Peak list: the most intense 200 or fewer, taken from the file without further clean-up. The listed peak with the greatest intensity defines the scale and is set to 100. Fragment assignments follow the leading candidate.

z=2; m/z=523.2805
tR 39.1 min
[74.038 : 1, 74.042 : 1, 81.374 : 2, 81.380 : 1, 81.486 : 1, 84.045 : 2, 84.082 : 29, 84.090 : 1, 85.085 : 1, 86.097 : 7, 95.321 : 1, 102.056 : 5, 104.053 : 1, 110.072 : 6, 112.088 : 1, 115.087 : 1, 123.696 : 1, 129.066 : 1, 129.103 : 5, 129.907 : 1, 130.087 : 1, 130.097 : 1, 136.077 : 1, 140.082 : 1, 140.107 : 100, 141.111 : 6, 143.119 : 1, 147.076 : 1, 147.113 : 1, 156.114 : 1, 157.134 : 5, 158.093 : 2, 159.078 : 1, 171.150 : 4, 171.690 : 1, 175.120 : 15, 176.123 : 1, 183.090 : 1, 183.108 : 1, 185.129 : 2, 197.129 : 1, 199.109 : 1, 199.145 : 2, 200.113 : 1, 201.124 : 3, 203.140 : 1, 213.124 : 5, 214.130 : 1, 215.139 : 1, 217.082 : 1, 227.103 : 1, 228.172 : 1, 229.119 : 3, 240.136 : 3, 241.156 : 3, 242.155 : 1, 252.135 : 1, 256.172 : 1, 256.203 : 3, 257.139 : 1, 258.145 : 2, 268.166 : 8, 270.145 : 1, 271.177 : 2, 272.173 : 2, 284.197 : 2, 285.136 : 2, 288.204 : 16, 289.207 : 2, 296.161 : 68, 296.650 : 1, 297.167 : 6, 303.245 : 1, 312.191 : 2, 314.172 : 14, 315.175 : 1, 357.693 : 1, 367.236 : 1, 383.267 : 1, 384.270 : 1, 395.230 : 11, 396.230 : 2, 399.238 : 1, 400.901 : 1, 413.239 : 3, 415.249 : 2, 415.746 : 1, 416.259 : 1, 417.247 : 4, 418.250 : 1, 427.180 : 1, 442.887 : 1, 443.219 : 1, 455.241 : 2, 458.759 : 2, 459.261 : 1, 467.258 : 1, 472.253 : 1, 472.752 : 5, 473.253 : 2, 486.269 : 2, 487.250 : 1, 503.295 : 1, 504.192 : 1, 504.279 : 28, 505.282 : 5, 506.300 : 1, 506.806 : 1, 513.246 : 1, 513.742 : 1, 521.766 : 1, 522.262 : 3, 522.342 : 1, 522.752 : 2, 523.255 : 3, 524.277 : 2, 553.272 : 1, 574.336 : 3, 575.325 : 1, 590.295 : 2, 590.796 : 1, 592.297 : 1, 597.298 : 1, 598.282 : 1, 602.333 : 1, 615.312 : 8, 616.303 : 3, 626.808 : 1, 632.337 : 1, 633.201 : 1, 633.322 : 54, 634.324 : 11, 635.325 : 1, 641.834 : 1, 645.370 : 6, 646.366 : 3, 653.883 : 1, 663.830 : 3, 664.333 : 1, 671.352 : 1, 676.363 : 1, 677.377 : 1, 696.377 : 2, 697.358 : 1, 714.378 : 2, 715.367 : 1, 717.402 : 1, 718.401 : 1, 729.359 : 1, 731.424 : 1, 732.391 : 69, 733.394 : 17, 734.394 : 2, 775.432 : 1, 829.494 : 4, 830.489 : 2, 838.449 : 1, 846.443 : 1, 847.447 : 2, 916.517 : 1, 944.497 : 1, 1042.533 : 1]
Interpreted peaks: 175.12 [y1 +R] | 288.20 [y2 +L] | 417.25 [y3 +E] | 504.28 [y4 +S] | 633.32 [y5 +E] | 732.39 [y6 +V] | 916.52 [y7 +K[+56.0262]] | 458.76 [y7++] | 314.17 [b2 +EK[+56.0262]] | 413.24 [b3 +V] | 158.09 [y1-NH3] | 271.18 [y2-NH3] | 399.24 [y3-H2O] | 486.27 [y4-H2O] | 487.25 [y4-NH3] | 615.31 [y5-H2O] | 714.38 [y6-H2O] | 715.37 [y6-NH3] | 357.69 [y6-H2O++] | 296.16 [b2-H2O] | 395.23 [b3-H2O] | 102.06 [a1] | 201.12 [internal VE-CO] | 217.08 [internal ES] | 229.12 [internal VE] | 256.20 [internal K[+56.0262]V-CO] | 284.20 [internal K[+56.0262]V] | 84.05 [imm(E-H2O)] | 86.10 [imm(L/I)] | 112.09 [imm(R-NH3)] | 176.12 [y1 13C] | 289.21 [y2 13C] | 297.17 [b2-H2O 13C] | 315.18 [b2 13C] | 396.23 [b3-H2O 13C] | 418.25 [y3 13C] | 459.26 [y7++ 13C] | 505.28 [y4 13C] | 634.32 [y5 13C] | 635.33 [y5 13C2] | 733.39 [y6 13C] | 734.39 [y6 13C2]
Sequence: EK[+56.0262]VESELR [90%]
Mods: propionylation on K2
Chemical formula: C44H76N12O17
Calculated mass: 1044.5451 Da
Mass error: +1.2 ppm
Share of listed intensity explained: 55%
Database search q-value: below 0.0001
Species: Homo sapiens
Residues whose order the peaks leave open: none

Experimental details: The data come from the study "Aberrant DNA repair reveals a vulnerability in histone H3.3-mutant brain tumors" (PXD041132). Sample origin: Homo sapiens. Recorded for this sample: strain: U2OS; material: cells (histone gel bands from total extract). Protease for the digest: trypsin. Spectra from Q Exactive HF, fragmentation method HCD.